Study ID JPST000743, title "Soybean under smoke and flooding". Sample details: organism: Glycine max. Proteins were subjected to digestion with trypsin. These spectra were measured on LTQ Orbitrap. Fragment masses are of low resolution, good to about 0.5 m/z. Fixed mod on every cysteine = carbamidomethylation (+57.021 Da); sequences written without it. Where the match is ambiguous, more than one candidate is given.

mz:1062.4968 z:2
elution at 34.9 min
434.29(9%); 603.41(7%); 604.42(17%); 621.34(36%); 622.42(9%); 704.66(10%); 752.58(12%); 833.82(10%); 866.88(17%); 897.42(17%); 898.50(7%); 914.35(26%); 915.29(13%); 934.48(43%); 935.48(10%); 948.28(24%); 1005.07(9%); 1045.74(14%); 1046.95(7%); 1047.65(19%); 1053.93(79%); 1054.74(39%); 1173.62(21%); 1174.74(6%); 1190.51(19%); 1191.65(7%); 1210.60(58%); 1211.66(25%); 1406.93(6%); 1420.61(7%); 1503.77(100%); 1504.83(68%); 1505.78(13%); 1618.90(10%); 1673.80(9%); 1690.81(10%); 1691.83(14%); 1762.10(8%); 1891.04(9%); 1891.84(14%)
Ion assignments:
- y4, 434.29
- y9, 934.48
- y10 +I, 1047.65
- y11 +Y, 1210.60
- y13 +PV, 1406.93
- y14 +P, 1503.77
- y14(2+), 752.58
- y16(2+) +NN, 866.88
- y17(2+) +Y, 948.28
- y18(2+) +N, 1005.07
- b5, 621.34
- b8 +PPV, 914.35
- b10 +YI, 1190.51
- b12 +TE, 1420.61
- b15 +NGV, 1690.81
- b16 +A, 1762.10
- b17 +E, 1891.04
- b5-H2O, 603.41
- b5-NH3, 604.42
- b8-NH3, 897.42
- b10-NH3, 1173.62
- b15-NH3, 1673.80
- p-H2O(2+), 1053.93
- b5 M+1, 622.42
- b8-NH3 M+1, 898.50
- b8 M+1, 915.29
- y9 M+1, 935.48
- b10-NH3 M+1, 1174.74
- b10 M+1, 1191.65
- y11 M+1, 1211.66
- y14 M+1, 1504.83
Peptide call: DNYNNPPVYITENGVAESK
Probability correct: 99%
Modifications: none | Elemental formula: C92H138N24O34 | Monoisotopic mass: 2122.9807 Da | Mass error: -0.8 ppm | Explained intensity: 84% | Measured neutral mass: 2122.979 Da | Stretches of unproven order: P7-V8, T11-E12, N13-V15, S18-K19